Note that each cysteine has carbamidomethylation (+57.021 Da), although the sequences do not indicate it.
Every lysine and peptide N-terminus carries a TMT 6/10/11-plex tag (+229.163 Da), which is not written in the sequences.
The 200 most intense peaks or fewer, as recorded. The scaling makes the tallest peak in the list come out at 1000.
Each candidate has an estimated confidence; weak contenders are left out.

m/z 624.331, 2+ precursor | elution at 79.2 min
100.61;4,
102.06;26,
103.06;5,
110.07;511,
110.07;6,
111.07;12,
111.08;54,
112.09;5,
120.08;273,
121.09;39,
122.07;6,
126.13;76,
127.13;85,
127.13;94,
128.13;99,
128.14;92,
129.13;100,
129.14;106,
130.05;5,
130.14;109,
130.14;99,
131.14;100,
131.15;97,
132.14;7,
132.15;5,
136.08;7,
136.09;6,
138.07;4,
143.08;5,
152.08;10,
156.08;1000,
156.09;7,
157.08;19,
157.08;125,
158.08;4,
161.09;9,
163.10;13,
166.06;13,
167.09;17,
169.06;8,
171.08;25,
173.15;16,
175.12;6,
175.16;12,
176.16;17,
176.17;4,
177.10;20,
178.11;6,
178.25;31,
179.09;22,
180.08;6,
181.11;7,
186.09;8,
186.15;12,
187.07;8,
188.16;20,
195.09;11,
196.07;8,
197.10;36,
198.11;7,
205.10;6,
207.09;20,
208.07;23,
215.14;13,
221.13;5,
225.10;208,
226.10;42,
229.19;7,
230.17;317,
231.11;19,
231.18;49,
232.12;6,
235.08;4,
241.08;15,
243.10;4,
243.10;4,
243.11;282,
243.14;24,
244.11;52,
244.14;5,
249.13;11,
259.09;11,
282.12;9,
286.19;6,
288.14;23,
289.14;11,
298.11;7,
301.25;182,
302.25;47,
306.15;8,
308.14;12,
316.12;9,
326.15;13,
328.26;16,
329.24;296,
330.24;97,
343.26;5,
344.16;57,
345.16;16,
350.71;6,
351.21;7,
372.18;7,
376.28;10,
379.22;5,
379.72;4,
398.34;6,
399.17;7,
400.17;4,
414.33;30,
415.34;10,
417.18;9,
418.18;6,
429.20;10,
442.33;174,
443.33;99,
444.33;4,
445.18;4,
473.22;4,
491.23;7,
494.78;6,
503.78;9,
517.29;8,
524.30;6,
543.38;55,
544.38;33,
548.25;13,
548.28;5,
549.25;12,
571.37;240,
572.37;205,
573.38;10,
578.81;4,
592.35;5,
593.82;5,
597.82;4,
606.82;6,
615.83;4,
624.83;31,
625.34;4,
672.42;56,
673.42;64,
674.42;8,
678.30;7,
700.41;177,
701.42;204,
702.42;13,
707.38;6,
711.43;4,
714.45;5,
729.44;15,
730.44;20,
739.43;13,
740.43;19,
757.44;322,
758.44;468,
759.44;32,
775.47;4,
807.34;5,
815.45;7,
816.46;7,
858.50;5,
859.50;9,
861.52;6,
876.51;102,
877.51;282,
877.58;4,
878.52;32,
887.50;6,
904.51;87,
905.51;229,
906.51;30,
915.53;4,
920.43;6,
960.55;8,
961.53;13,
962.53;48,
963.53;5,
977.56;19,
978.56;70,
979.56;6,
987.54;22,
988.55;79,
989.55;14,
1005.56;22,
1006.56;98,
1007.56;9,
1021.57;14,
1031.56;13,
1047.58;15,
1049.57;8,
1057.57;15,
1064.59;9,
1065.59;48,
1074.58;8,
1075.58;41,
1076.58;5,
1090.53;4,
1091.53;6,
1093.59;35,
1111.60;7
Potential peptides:
- VLEEGFTSH, firm, 99%
Mods: only the fixed ones; Calculated monoisotopic mass: 1246.6397 Da; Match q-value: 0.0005; Protein match: Oligopeptidase F (Dhaf_3050, B8G012); Position in protein: 341-349; Cleavage: one end was not made by the enzyme; Order taken from the database: none
Annotated peaks:
- 156.08: y1+
- 243.11: y2+
- 344.16: y3+
- 491.23: y4+
- 548.25: y5+
- 329.24: b1+
- 442.33: b2+
- 571.37: b3+
- 700.41: b4+
- 757.44: b5+
- 904.51: b6+
- 1005.56: b7+
- 138.07: y1-H2O+
- 225.10: y2-H2O+
- 326.15: y3-H2O+
- 473.22: y4-H2O+
- 739.43: b5-H2O+
- 987.54: b7-H2O+
- 1074.58: b8-H2O+
- 301.25: a1+
- 414.33: a2+
- 543.38: a3+
- 672.42: a4+
- 729.44: a5+
- 876.51: a6+
- 977.56: a7+
- 169.06: int(EG-H2O)
- 177.10: int(GF-CO)
- 187.07: int(EG)
- 205.10: int(GF)
- 215.14: int(LE-CO)
- 221.13: int(FT-CO)
- 231.11: int(FT-H2O)
- 241.08: int(EE-H2O)
- 243.14: int(LE)
- 249.13: int(FT)
- 259.09: int(EE)
- 288.14: int(GFT-H2O)
- 298.11: int(EEG-H2O)
- 306.15: int(GFT)
- 316.12: int(EEG)
- 372.18: int(LEE)
- 429.20: int(LEEG)
- 102.06: imm E
- 110.07: imm H
- 120.08: imm F
- 230.17: intact tag
- 126.13: reporter
- 127.13: reporter
- 127.13: reporter
- 128.13: reporter
- 128.14: reporter
- 129.13: reporter
- 129.14: reporter
- 130.14: reporter
- 130.14: reporter
- 131.14: reporter
- 131.15: reporter
- 111.08: imm H 13C
- 121.09: imm F 13C
- 132.14: reporter 13C
- 132.15: reporter 13C
- 157.08: y1+ 13C
- 178.11: int(GF-CO) 13C
- 226.10: y2-H2O+ 13C
- 231.18: intact tag 13C
- 232.12: int(FT-H2O) 13C
- 244.11: y2+ 13C
- 244.14: int(LE) 13C
- 302.25: a1+ 13C
- 330.24: b1+ 13C
- 345.16: y3+ 13C
- 415.34: a2+ 13C
- 443.33: b2+ 13C
- 444.33: b2+ 13C2
- 544.38: a3+ 13C

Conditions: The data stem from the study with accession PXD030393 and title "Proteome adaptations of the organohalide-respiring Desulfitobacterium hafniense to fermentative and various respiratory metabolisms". The sample is from Desulfitobacterium hafniense DCB-2. The sample: strain: DCB-2; material: cells; extract: OFF-Gel peptide fraction; fraction: 02. Digestion enzyme: trypsin. Fragmentation by HCD; spectra measured on Orbitrap Fusion Lumos.